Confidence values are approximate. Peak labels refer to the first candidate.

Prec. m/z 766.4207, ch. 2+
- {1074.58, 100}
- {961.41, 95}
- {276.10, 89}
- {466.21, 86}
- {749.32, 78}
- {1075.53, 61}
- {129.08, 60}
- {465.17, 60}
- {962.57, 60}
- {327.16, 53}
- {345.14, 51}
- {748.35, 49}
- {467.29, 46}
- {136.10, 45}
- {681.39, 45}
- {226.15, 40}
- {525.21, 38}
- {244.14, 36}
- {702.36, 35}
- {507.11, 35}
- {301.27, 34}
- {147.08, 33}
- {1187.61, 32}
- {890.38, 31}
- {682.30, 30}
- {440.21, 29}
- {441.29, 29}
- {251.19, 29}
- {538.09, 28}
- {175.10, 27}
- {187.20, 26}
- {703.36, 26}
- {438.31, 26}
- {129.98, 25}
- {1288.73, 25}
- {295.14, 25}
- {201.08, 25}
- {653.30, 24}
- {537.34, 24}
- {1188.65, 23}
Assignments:
- y9, 1074.58
- y8, 961.41
- y2, 276.10
- y9 M+1, 1075.53
- y8 M+1, 962.57
- b4-H2O, 327.16
- b4, 345.14
- b3-H2O, 226.15
- b3, 244.14
- y10, 1187.61
- y7, 890.38
- b5-H2O, 440.21
- y9^2+, 538.09
- y1, 175.10
- y11, 1288.73
- y10 M+1, 1188.65
Candidate peptides:
1. GSVTIIAEEIKDTR (confidence 0.99)
Mods: none
Monoisotopic mass: 1530.8253 Da
Precursor error: +1.0 ppm
Intensity explained: 46%
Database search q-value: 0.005
Neutral mass: 1530.827 Da
Residues the ladder does not order: G1-V3, E8-D12

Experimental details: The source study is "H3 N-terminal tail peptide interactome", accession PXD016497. Sample: Xenopus laevis. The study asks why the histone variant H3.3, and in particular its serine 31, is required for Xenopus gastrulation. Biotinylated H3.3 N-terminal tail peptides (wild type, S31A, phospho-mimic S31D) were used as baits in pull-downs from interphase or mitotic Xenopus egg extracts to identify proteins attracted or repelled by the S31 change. Digestion: trypsin. Acquisition: HCD on Orbitrap Fusion. Fragment tolerance: 0.5 m/z.